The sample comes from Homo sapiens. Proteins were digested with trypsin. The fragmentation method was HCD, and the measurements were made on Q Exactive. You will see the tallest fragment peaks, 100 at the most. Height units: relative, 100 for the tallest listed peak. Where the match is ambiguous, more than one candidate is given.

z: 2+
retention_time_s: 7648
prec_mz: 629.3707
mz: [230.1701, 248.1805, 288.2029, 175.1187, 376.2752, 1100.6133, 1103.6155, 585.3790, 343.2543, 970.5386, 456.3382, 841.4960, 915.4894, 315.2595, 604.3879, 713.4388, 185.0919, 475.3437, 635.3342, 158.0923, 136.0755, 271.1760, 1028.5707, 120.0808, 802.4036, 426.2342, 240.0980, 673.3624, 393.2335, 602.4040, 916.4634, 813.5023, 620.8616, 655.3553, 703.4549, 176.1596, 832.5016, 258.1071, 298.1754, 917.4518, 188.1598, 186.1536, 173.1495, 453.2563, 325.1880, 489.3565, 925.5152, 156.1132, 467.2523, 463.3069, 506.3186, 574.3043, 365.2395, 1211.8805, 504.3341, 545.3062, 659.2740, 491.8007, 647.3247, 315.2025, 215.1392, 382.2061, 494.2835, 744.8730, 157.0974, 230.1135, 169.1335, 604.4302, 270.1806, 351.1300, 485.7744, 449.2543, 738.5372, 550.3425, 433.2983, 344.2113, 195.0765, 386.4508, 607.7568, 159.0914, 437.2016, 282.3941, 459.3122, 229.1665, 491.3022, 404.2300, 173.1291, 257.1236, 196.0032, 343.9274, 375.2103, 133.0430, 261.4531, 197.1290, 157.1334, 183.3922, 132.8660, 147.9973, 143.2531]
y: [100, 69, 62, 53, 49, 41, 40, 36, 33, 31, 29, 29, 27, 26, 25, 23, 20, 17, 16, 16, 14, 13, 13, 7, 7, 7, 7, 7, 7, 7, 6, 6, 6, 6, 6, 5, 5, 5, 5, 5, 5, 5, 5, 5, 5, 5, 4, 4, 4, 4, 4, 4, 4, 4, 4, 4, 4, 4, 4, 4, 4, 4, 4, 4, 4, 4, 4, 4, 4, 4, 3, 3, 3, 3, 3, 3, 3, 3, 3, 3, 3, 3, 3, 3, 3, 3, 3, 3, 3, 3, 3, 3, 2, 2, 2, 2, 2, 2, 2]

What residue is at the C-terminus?
Residue: arginine (R).

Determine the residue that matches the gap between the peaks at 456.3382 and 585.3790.
With a residue mass of 129.0426, glutamate (E) matches the gap of 129.0408.

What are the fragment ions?
175.12 → y1
288.20 → y2
545.31 → y4
673.36 → y5
802.40 → y6
915.49 → y7
343.25 → b1
456.34 → b2
585.38 → b3
713.44 → b4
841.50 → b5
970.54 → b6
158.09 → y1-NH3
271.18 → y2-NH3
655.36 → y5-H2O
315.26 → a1
813.50 → a5
620.86 → parent-NH3 2+
230.17 → tag ion

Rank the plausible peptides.
[+229.1629]-LLEQQELR (0.99)

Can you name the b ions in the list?
b1, b2, b3, b4, b5 and b6.

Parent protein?
Nucleolar protein 10 (NOL10, Q9BSC4), residues 523 to 530.

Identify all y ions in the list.
y1, y2, y4, y5, y6 and y7.

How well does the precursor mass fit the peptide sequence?
The calculated m/z equals 629.3718; accordingly, the error equals -1.8 ppm.